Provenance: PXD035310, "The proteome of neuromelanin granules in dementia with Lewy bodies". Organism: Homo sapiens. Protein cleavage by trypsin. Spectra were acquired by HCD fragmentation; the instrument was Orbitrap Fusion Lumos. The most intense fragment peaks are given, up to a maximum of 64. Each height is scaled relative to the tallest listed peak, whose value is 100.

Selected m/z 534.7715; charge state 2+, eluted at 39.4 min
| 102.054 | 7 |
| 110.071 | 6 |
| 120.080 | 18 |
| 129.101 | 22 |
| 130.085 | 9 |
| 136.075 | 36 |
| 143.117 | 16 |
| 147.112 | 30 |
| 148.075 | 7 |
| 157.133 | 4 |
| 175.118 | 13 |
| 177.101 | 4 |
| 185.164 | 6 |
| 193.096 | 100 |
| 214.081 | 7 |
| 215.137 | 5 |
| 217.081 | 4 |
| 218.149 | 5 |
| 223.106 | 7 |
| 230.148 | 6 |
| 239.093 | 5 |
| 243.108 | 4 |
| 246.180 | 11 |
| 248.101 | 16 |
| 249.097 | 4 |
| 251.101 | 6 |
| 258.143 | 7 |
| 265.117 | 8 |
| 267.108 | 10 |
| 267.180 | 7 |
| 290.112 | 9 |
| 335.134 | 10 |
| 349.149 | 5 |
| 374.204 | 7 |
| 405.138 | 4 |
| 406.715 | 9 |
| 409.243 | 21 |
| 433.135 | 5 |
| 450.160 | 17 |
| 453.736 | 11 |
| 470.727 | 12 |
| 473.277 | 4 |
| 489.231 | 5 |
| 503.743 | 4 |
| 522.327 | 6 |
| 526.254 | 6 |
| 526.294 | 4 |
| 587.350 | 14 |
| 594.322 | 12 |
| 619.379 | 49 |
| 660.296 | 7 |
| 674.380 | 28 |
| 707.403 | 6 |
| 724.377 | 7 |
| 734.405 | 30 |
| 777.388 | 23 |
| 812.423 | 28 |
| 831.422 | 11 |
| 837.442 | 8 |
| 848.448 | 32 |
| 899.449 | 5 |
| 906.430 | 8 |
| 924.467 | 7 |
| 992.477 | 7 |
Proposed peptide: [Carbamidomethyl]-YNDPIYVK
Probability: 0.85
Modifications: carbamidomethylation on the N-terminus | Matched intensity: 52%
Ion assignments: 193.096 a1; 619.379 y5; 136.075 immonium Y; 848.448 y7; 147.112 y1; 734.405 y6; 129.101 y1-H2O; 409.243 y3; 450.160 b3; 831.422 y7-NH3; 246.180 y2; 335.134 b2; 130.085 y1-NH3; 660.296 b5; 374.204 internal PIY; 526.254 p-NH3++; 522.327 y4; 433.135 b3-NH3; 489.231 internal DPIY; 473.277 internal PIYV